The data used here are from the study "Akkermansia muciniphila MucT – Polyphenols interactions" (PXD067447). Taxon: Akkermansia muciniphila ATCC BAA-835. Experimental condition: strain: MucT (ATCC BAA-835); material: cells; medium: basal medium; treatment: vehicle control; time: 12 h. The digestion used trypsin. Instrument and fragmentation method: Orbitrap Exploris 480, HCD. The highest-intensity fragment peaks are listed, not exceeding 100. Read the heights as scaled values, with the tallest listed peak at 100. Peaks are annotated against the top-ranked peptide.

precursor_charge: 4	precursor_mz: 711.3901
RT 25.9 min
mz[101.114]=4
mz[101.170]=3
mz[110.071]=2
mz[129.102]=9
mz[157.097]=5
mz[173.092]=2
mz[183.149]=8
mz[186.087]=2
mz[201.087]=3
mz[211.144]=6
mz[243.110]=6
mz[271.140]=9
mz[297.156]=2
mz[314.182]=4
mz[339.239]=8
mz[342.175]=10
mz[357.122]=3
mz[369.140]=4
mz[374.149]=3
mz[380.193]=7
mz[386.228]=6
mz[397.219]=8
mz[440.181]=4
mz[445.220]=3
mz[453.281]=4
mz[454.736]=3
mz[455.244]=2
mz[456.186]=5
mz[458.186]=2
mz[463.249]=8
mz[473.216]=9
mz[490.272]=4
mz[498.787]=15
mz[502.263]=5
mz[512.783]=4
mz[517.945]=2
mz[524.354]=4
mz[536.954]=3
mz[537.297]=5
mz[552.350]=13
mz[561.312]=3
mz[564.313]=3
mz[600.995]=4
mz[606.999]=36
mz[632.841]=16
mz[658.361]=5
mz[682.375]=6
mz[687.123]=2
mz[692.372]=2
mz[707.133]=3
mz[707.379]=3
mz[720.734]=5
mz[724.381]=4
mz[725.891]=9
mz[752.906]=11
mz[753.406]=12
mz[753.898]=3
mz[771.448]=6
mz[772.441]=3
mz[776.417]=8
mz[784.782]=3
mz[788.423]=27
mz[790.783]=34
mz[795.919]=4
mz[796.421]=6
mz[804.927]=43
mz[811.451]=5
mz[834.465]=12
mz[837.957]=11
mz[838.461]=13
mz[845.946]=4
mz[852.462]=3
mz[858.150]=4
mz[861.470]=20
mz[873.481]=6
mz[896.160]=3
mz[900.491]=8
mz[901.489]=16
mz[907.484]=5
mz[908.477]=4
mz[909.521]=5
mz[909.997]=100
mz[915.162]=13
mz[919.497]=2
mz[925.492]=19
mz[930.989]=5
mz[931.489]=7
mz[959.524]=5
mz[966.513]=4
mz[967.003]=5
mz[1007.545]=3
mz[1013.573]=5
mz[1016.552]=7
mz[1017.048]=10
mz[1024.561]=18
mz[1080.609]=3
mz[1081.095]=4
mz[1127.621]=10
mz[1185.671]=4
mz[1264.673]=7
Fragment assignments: y18^2 at 909.997, y16^2 at 804.927, y18^3 at 606.999, y23^3 at 790.783, y17^2 at 861.470, b9 at 925.492, b10 at 1024.561, y18-17^2 at 901.489, y12^2 at 632.841, internal-PLKNV at 552.350, y27^3 at 915.162, y24^3 at 834.465, b4 at 342.175, y11 at 1127.621, y20^2+i at 1017.048, b3 at 271.140, a2 at 129.102, b5 at 473.216, y14^2 at 725.891, y15^2 at 776.417, y9 at 900.491, b9^2 at 463.249, b8-18^2 at 397.219, internal-PL-28 at 183.149, internal-PLK at 339.239, y12 at 1264.673, y20^2 at 1016.552, y8^2 at 386.228, y13^2 at 682.375, internal-PL at 211.144, y8 at 771.448, internal-GNA at 243.110, y16-17^2 at 796.421, y6 at 502.263, y10 at 1013.573, b5-17 at 456.186, b8 at 811.451, b2 at 157.097, y21^3 at 720.734, y7 at 658.361, b9-18 at 907.484, y19^2 at 959.524, internal-PLKN at 453.281, y16-18^2 at 795.919, a4 at 314.182, y23^2 at 1185.671, b10^2 at 512.783, y26^3 at 896.160, y11^2 at 564.313, b10-17 at 1007.545, y21^2 at 1080.609, b11^2 at 561.312, internal-GNAM at 374.149, y16^3 at 536.954, parent-17^4 at 707.133, b9-17^2 at 454.736, a5 at 445.220, parent-17^4+i at 707.379, y17-18^2 at 852.462, imm. H at 110.071, internal-NA at 186.087, y15^3 at 517.945
Putative IDs:
* VGNAMPLKNVPLGTSVHNIEIRPGSGGK	near certain, 99%
Chemical formula: C123H208N38O37S
Error: +1.0 ppm
Explained intensity: 75%
Bonds covered: 21 of 27
Taxon: Akkermansia muciniphila